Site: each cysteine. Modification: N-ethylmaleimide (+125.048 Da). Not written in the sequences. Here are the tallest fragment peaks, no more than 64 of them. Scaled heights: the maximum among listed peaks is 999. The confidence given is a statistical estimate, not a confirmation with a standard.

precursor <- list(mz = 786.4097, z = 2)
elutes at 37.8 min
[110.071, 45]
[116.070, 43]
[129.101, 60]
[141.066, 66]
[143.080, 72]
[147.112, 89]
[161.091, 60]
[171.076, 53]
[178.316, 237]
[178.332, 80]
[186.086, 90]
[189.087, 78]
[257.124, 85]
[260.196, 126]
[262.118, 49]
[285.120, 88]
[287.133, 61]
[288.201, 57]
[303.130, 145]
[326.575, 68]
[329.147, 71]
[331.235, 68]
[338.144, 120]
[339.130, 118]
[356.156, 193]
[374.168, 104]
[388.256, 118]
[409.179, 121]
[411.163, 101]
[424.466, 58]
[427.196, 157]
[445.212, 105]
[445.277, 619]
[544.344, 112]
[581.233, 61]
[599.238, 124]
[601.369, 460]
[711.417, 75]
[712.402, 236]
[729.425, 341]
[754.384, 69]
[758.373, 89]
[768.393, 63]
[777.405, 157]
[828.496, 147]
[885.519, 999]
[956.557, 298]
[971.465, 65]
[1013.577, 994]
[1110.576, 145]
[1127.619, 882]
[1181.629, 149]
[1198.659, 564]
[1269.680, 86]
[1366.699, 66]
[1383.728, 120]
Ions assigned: y1 (147.112) | y2 (260.196) | y3 (331.235) | y4 (388.256) | y5 (445.277) | y6 (544.344) | y7 (601.369) | y8 (729.425) | y9 (828.496) | y10 (885.519) | y11 (956.557) | y12 (1013.577) | y13 (1127.619) | y14 (1198.659) | y15 (1269.680) | y17 (1383.728) | b2 (189.087) | b4 (303.130) | b5 (374.168) | b6 (445.212) | b12 (971.465) | y1-H2O (129.101) | y8-NH3 (712.402) | y13-NH3 (1110.576) | y14-NH3 (1181.629) | y17-NH3 (1366.699) | b2-H2O (171.076) | b4-H2O (285.120) | b5-H2O (356.156) | b6-H2O (427.196) | b8-NH3 (599.238) | a2 (161.091) | parent-H2O++ (777.405) | internal AA (143.080) | internal AN (186.086) | internal AAN (257.124) | internal TGGA (287.133)
Plausible peptides:
1) STGGAANGAGVQGVGGALK (99%)
Modifications: none | Formula: C64H110N22O24 | Calculated monoisotopic mass: 1570.8063 Da | Residues the ladder does not order: S1-T2

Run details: Species in the dataset: Yarrowia lipolytica and Rhodotorula toruloides. Conditions of this sample: strain: IFO0880; material: cells; method: label-free data-dependent acquisition, Orbitrap Fusion Lumos. Proteolysis: trypsin. The technique used to fragment the peptides was HCD.